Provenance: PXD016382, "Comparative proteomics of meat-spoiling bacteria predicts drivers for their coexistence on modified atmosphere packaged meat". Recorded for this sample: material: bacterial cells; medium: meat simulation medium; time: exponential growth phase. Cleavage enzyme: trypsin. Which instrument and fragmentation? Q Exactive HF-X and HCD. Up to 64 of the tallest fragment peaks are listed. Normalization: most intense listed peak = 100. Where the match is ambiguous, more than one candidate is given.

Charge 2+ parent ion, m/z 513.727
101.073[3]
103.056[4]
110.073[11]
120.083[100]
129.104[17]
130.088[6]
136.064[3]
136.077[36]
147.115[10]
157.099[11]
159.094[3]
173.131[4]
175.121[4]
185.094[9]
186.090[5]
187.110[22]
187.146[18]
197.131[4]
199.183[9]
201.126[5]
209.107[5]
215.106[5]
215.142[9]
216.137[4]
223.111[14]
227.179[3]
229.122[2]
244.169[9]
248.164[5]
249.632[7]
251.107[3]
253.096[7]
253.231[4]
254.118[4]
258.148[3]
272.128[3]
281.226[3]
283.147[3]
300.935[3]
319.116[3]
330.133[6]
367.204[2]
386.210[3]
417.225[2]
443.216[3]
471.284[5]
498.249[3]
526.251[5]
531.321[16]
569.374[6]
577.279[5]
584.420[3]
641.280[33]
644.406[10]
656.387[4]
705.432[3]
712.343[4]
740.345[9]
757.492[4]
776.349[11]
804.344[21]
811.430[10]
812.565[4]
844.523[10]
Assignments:
  223.111 y2
  209.107 b2
  526.251 b5
  641.280 b6
  804.344 b7
  577.279 b6-64
  740.345 b7-64
  776.349 a7
  110.073 immonium H
  120.083 immonium F
  136.077 immonium Y
Sequences that fit:
- HAM(ox)GIDYFG (confidence 98%)
Formula: C46H63N11O14S
Calculated monoisotopic mass: 1025.4277 Da
Share of listed intensity explained: 44%
Bonds covered: 4 of 8
Order taken from the database: H1-A2, M3-I5, F8-G9